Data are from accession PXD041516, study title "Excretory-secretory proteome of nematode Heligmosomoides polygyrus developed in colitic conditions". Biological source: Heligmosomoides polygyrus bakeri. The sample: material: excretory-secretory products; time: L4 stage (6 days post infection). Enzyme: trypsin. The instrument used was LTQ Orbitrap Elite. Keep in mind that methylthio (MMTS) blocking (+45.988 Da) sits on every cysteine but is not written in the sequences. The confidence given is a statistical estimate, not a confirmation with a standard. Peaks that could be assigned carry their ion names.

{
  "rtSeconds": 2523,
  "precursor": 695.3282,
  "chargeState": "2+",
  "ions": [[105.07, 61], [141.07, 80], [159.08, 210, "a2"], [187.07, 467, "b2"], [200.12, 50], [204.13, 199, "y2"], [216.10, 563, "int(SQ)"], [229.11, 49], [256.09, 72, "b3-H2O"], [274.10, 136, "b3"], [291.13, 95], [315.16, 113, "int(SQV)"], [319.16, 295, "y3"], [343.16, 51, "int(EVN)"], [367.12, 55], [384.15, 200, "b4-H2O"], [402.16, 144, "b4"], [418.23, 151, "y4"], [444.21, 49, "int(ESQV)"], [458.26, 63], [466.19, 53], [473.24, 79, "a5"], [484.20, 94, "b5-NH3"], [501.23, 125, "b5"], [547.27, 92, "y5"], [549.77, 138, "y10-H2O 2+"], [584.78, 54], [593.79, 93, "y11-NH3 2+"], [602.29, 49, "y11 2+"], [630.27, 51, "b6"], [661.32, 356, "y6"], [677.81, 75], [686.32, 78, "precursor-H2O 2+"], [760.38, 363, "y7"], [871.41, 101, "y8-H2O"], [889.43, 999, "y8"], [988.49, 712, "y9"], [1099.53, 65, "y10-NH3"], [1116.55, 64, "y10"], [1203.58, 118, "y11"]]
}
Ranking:
1) GESQVEVNEVDGK: 0.99
Modified residues: none
Molecular formula: C56H92N16O25
Calculated mass: 1388.6420 Da
Cleavages seen: 10 of 12
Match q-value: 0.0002
Protein: Tr-type G domain-containing protein (HPBE_LOCUS10213, A0A183FR02)